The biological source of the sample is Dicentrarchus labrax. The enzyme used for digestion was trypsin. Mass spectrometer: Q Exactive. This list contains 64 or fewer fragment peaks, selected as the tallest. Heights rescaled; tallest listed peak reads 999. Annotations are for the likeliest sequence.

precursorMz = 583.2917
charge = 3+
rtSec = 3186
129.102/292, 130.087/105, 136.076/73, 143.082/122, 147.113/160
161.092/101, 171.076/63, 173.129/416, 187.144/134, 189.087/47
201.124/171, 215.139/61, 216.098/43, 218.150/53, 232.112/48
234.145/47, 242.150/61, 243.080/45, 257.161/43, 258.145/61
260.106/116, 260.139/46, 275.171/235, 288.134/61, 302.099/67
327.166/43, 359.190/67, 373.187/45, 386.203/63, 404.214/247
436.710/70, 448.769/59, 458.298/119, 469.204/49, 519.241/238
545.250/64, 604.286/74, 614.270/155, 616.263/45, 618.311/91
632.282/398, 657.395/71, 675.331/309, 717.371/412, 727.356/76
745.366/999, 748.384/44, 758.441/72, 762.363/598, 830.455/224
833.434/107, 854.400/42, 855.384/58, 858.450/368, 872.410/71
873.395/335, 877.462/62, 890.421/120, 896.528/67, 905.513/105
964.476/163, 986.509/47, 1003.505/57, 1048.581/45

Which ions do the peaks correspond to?
ion	m/z
y1-H2O	129.10
y1-NH3	130.09
y1	147.11
y2-NH3	201.12
QS internal	216.10
y2	218.15
VC(cam)-CO internal	232.11
IQ internal	242.15
y3-H2O	257.16
y3-NH3	258.15
VC(cam) internal	260.11
y3	275.17
DEG internal	302.10
b6++	373.19
y4-H2O	386.20
y4	404.21
y9-H2O++	436.71
y5	519.24
b4	545.25
a5	604.29
b5-H2O	614.27
y6	618.31
b5	632.28
y7	675.33
a6	717.37
b6-H2O	727.36
b6	745.37
y8	762.36
a7	830.46
b7	858.45
y9-H2O	872.41
y9-NH3	873.40
y9	890.42
b8	986.51
y10	1003.51

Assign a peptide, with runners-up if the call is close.
ERVC(cam)SLIQSGVDEGAK
Confidence: 99%

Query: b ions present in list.
b4, b5, b6, b7 and b8.

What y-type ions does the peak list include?
y1, y2, y3, y4, y5, y6, y7, y8, y9 and y10.